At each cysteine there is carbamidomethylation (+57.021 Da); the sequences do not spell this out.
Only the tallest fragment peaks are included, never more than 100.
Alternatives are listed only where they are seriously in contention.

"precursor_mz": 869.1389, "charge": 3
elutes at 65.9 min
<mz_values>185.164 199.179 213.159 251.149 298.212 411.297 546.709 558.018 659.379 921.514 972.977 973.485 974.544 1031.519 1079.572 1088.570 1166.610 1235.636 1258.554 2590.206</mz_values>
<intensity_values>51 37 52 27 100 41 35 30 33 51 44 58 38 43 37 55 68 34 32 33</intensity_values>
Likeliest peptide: IIALLHPVSAEASHSSAYVTAQAIR
Confidence: 90%
Alternatives: none found
Molecular formula: C116H189N33O35
Theoretical neutral mass: 2604.4024 Da
Precursor error: -2.9 ppm
Cleavages seen: 7 of 24
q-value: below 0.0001
Source protein: Putative P-loop guanosine triphosphatase, CobW-like (NITMOv2_3444, A0A0K2GFW2)
Location: 121-145
Measured neutral mass: 2604.395 Da
Peak labels: 659.379 (y(6)); 921.514 (y(8)); 1079.572 (y(10)); 1166.610 (y(11)); 972.977 (y(19)++); 298.212 (b(3)); 411.297 (b(4)); 974.544 (y(9)-H2O); 199.179 (a(2)); 251.149 (internal LH); 973.485 (y(19)++ 13C)

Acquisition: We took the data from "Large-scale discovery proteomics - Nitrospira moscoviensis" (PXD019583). Sample species: Nitrospira moscoviensis. Recorded for this sample: run type: fraction series; strain: M-1; genome: NZ_CP011801.1; material: cells; medium: NOB mineral salts medium with nitrite; setting: membrane bioreactor, steady state; extract: soluble protein fraction, high pH reversed-phase fractionated; fraction: high pH fraction 8. Digested with trypsin. The instrument in this experiment was Q Exactive.